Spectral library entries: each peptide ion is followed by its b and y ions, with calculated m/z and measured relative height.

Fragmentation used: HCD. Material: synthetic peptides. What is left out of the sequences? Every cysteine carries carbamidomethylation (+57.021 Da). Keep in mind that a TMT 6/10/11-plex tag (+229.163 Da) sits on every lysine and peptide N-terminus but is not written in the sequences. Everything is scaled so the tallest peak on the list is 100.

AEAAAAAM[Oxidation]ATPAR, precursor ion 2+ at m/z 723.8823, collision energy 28
175.119 33 y1
301.207 66 b1
343.209 52 y3
430.250 100 b2
444.257 17 y4
501.287 44 b3
515.294 8 y5
572.324 44 b4
643.361 38 b5
662.329 8 y6
714.398 34 b6
733.366 14 y7
785.435 24 b7
804.403 20 y8
875.440 21 y9
932.471 9 b8
946.477 20 y10
1003.508 9 b9

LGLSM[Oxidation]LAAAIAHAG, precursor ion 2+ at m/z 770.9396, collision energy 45
147.076 2 y2
284.135 67 y3
343.254 36 b1
355.172 15 y4
400.276 45 b2
468.257 3 y5
513.360 58 b3
600.392 64 b4
747.427 100 b5
860.511 22 b6
931.548 19 b7
1002.586 18 b8
1073.623 14 b9
1186.707 2 b10

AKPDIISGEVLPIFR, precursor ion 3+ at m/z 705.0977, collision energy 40
175.119 14 y1
301.207 6 b1
322.187 3 y2
329.736 8 b2(2+)
435.271 10 y3
435.776 100 b4(2+)
492.318 15 b5(2+)
532.324 14 y4
548.860 9 b6(2+)
592.376 4 b7(2+)
620.887 7 b8(2+)
645.408 6 y5
658.465 4 b2
685.408 31 b9(2+)
734.942 11 b10(2+)
744.477 8 y6
791.484 3 b11(2+)
870.545 7 b4
873.519 2 y7
907.043 2 y14(2+)
930.541 9 y8
970.087 1 b14(2+)
983.629 3 b5
1017.573 24 y9
1130.657 9 y10
1243.741 16 y11
1358.768 1 y12
1369.809 2 b9
1455.821 12 y13

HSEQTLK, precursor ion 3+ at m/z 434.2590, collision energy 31
227.634 9 b2(2+)
245.184 4 y2(2+)
292.156 18 b3(2+)
356.185 37 b4(2+)
367.229 37 b1
376.276 100 y1
406.709 4 b5(2+)
454.261 20 b2
489.360 60 y2
583.304 47 b3
590.407 44 y3
711.362 13 b4
718.466 7 y4

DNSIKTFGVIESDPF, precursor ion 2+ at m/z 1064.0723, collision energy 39
166.086 3 y1
263.139 72 y2
345.197 32 b1
378.166 3 y3
459.240 12 b2
546.272 25 b3
632.869 24 b7(2+)
659.356 15 b4
661.379 100 b8(2+)
710.914 49 b9(2+)
767.456 13 b10(2+)
831.977 11 b11(2+)
875.493 3 b12(2+)
933.006 14 b13(2+)
1016.614 12 b5
1117.662 4 b6
1264.730 6 b7
1321.752 8 b8
1420.820 4 b9

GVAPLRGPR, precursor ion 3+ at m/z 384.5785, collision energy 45
175.119 66 y1
243.151 2 y4(2+)
272.172 17 y2
287.192 94 b1
329.193 30 y3
348.219 8 y6(2+)
383.738 5 y7(2+)
386.260 100 b2
433.272 4 y8(2+)
457.297 70 b3
554.350 2 b4
667.434 2 b5
695.431 4 y6
766.468 3 y7

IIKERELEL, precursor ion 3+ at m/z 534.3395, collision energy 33
132.102 63 y1
261.145 10 y2
343.254 30 b1
374.229 3 y3
407.302 40 b3(2+)
456.338 10 b2
471.823 100 b4(2+)
549.874 13 b5(2+)
573.340 20 y7(2+)
614.395 7 b6(2+)
629.882 47 y8(2+)
659.372 23 y5
670.937 3 b7(2+)
735.458 17 b8(2+)

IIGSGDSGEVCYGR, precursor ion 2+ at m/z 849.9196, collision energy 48
175.119 50 y1
232.140 15 y2
343.254 100 b1
395.204 18 y3
456.338 28 b2
513.360 16 b3
555.234 10 y4
600.392 12 b4
654.303 23 y5
657.413 9 b5
772.440 30 b6
840.367 5 y7
859.472 7 b7
916.494 16 b8
927.399 34 y8
1045.536 16 b9
1243.501 4 y12
1356.585 5 y13

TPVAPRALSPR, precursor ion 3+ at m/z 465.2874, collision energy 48
175.119 30 y1
272.172 15 y2
331.218 100 b1
359.204 9 y3
398.743 5 y7(2+)
426.269 13 b6(2+)
428.271 3 b2
434.262 3 y8(2+)
461.787 3 b7(2+)
472.288 10 y4
483.796 2 y9(2+)
518.329 2 b8(2+)
527.339 29 b3
532.322 13 y10(2+)
543.325 24 y5
561.845 2 b9(2+)
598.376 18 b4
796.479 1 y7

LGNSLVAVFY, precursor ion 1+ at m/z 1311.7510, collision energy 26
343.254 3 b1
514.319 4 b3
601.351 7 b4
714.435 24 b5
813.503 53 b6
884.540 60 b7
983.609 100 b8
1130.677 46 b9